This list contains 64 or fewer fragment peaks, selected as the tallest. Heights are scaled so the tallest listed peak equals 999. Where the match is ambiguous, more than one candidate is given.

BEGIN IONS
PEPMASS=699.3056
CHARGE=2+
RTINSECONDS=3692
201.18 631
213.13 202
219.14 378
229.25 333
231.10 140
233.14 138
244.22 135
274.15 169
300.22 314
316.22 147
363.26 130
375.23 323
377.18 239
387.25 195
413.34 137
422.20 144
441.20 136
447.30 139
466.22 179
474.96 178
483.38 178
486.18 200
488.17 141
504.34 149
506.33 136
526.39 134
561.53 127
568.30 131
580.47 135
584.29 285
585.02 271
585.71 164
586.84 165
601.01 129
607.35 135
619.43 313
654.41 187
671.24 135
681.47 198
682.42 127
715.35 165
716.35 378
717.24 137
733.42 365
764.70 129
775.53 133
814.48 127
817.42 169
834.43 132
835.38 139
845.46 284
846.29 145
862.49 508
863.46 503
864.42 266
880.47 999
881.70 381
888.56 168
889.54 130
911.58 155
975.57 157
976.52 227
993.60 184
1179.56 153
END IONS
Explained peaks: y_2 at 219.14, b_3 at 274.15, y_3-H2O at 316.22, b_4 at 375.23, y_4-H2O at 387.25, b_5-H2O at 486.18, b_5 at 504.34, b_6 at 619.43, b_7-H2O at 715.35, b_7-NH3 at 716.35, b_7-NH3 isotope at 717.24, b_7 at 733.42, b_8-H2O at 862.49, b_8 at 880.47, b_9-H2O at 975.57, b_9-NH3 at 976.52, b_9 at 993.60, b_11 at 1179.56
Sequence: SGETEDNFIADLS, 0.99
Modified residues: none
Calculated mass: 1396.5994 Da
Precursor mass error: -2.0 ppm
Matched intensity: 37%
Bonds covered: 8 of 12
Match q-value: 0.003
Observed mass: 1396.597 Da
Termini: one end was not made by the enzyme

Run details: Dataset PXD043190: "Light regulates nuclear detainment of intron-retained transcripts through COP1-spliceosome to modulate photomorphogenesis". Organism(s): Arabidopsis thaliana. The sample was digested using trypsin. Instrument: Orbitrap Fusion (fragmentation by HCD). MS2 resolution: low (0.5 m/z tolerance).